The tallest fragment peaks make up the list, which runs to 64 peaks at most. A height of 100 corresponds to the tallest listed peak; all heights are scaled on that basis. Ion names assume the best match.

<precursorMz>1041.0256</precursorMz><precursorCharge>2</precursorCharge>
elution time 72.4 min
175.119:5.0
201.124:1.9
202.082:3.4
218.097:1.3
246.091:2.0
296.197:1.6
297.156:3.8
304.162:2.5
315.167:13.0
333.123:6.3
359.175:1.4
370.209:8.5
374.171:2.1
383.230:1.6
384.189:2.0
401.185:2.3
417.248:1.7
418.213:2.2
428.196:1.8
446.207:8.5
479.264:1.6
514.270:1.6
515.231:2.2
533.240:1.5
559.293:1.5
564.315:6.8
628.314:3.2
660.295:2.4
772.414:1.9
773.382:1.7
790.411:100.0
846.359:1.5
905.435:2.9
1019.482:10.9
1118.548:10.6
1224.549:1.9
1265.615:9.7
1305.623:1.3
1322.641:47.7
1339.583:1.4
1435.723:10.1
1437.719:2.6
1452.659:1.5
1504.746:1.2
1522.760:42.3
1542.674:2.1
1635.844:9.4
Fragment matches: 175.119 = y1+, 201.124 = b2+, 202.082 = int. SN, 218.097 = int. NM-CO, 246.091 = int. NM, 297.156 = b3-H2O+, 304.162 = y2+, 315.167 = b3+, 333.123 = int. SNM, 359.175 = int. NMI, 374.171 = int. PEF, 417.248 = y3+, 418.213 = a4+, 428.196 = b4-H2O+, 446.207 = b4+, 559.293 = b5+, 564.315 = y4+, 628.314 = b6-H2O+, 773.382 = y6-NH3+, 790.411 = y6+, 905.435 = y7+, 1019.482 = y8+, 1118.548 = y9+, 1265.615 = y10+, 1305.623 = y11-NH3+, 1322.641 = y11+, 1435.723 = y12+, 1504.746 = y13-H2O+, 1522.760 = y13+, 1635.844 = y14+
Peptide: ISNMISLGFVNDPEFIER
Conf.: near certain
Modified residues: none
Elemental formula: C93H145N23O29S
Theoretical neutral mass: 2080.0299 Da
Measured neutral mass: 2080.037 Da

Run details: Recorded for this sample: organism: Treponema phagedenis; material: cell pellet. Protease: trypsin. MS instrument: Q Exactive.